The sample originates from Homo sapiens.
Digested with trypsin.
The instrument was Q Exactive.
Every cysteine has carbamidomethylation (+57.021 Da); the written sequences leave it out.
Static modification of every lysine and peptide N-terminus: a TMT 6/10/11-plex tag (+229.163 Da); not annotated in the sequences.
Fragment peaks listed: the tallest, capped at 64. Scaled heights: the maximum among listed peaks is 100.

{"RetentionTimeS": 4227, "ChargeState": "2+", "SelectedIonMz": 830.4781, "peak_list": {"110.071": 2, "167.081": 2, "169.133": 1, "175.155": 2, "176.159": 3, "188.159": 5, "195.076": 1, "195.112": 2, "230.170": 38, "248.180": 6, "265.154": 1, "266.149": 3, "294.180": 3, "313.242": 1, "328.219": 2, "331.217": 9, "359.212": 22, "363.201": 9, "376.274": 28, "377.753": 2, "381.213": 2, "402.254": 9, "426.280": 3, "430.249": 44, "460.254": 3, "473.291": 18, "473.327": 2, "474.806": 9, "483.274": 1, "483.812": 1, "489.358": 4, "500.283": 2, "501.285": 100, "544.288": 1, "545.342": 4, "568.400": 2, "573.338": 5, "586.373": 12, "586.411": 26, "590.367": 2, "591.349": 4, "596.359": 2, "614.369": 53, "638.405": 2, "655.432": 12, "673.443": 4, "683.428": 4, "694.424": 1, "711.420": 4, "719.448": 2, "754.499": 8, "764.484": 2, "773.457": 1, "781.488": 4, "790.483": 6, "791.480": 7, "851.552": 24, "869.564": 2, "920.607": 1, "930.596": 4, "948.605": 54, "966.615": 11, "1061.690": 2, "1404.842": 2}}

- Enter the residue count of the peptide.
  A total of 11 residues.

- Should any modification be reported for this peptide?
  The answer is yes: phosphorylation on S8.

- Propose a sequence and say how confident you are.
  EAALPPVS[Phospho]PLK [99%]

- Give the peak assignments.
    195.11 int PP
  230.17 tag ion
  294.18 int PPV
  331.22 a1
  359.21 b1
  376.27 y1
  377.75 y5-98(2+)
  402.25 a2
  426.28 y6-98(2+)
  430.25 b2
  473.29 a3
  474.81 y7-98(2+)
  483.27 b3-18
  489.36 y2
  501.29 b3
  568.40 y3-18
  586.37 a4
  586.41 y3
  596.36 b4-18
  614.37 b4
  655.43 y4-98
  683.43 a5
  711.42 b5
  754.50 y5-98
  781.49 p-98(2+)
  851.55 y6-98
  948.61 y7-98
  1061.69 y8-98

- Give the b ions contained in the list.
  b1, b2, b3, b4 and b5.

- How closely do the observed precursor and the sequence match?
  The mass error is +0.1 ppm, as the calculated m/z is 830.4780.